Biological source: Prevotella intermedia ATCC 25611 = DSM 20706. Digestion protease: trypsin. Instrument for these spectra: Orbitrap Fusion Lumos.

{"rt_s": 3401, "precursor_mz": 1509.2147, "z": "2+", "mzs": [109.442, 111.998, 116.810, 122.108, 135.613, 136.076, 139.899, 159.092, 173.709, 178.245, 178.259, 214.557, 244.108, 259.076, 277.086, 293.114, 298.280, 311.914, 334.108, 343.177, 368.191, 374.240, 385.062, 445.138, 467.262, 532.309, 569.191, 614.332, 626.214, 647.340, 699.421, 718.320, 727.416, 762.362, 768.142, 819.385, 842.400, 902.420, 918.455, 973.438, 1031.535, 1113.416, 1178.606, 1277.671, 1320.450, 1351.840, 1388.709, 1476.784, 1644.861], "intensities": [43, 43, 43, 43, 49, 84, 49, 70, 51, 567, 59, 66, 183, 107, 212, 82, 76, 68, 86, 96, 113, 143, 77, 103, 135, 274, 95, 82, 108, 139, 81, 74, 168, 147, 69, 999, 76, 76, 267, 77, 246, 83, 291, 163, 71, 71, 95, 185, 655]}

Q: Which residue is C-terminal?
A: Lysine [K].

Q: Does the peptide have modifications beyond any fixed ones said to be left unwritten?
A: Yes, it is modified: oxidation on M6.

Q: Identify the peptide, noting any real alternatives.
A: GWVYEM[Oxidation]EGYELPAAQVFLVGDDGTNLK (prob. 99%)

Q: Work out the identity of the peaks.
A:
- y3, 374.240
- y5, 532.309
- y6, 647.340
- y7, 762.362
- y8, 819.385
- y9, 918.455
- y10, 1031.535
- y11, 1178.606
- y12, 1277.671
- y14, 1476.784
- y16, 1644.861
- b2, 244.108
- b3, 343.177
- y13-NH3, 1388.709
- b6-CH4SO, 718.320
- EM[Oxidation]-H2O internal, 259.076
- EM[Oxidation] internal, 277.086
- YE internal, 293.114
- M[Oxidation]EG internal, 334.108
- PAAQ internal, 368.191
- PAAQV internal, 467.262
- YEM[Oxidation]E internal, 569.191
- PAAQVF internal, 614.332
- Imm-Y, 136.076
- Imm-W, 159.092

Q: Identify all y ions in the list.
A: y3, y5, y6, y7, y8, y9, y10, y11, y12, y14 and y16.

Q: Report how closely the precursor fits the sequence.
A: The calculated m/z is 1509.2155, so the error is -0.5 ppm.